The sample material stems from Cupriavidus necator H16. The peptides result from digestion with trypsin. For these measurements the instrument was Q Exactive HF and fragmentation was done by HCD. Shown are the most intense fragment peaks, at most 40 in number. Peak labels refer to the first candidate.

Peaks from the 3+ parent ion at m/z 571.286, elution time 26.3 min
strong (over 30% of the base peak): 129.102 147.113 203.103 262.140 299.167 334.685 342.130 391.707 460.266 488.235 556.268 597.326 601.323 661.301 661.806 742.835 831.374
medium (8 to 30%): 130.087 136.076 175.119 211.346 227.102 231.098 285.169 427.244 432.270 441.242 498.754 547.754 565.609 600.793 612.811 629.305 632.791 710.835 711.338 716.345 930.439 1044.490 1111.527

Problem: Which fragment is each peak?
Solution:
147.11 → y1
262.14 → y2
488.24 → y4
601.32 → y5
716.35 → y6
831.37 → y7
930.44 → y8
1044.49 → y9
460.27 → b4
597.33 → b5
299.17 → b5^2
334.69 → b6^2
391.71 → b7^2
441.24 → b8^2
498.75 → b9^2
1111.53 → b10
556.27 → b10^2
612.81 → b11^2
129.10 → y1-H2O
130.09 → y1-NH3
547.75 → b10-NH3^2
432.27 → a4
565.61 → prec-NH3^3
227.10 → internal PE
342.13 → internal PED

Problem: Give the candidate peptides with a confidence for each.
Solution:
#1 RGFVHANVDDLPEDK, probability 99%

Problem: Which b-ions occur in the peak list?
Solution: b4, b5, b6, b7, b8, b9, b10 and b11.

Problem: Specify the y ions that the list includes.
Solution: y1, y2, y4, y5, y6, y7, y8 and y9.

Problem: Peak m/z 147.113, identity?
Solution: mz=147.113; ion=y1; description=the last residue (K), charge 1+

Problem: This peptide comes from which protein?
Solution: Amino-acid acetyltransferase (argAB, Q0K982), residues 457 to 471.